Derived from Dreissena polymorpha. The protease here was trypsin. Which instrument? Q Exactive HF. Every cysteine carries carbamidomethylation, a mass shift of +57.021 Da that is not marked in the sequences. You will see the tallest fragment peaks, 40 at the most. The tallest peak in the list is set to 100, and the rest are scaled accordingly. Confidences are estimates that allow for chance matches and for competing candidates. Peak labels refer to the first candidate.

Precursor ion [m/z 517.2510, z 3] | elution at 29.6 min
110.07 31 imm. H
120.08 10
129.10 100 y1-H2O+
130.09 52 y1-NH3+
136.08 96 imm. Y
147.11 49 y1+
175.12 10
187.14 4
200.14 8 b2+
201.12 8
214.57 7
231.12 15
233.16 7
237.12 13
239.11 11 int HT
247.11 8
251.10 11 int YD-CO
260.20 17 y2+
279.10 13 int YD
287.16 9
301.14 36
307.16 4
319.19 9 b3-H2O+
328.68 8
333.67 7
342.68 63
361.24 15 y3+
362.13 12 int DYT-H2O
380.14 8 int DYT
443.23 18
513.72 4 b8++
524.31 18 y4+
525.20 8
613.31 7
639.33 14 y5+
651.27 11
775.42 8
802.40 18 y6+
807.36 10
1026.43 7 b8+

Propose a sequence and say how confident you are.
AKHTYM(+15.99)YDYTIK, 99%

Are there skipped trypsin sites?
Missed sites: 1, after K2.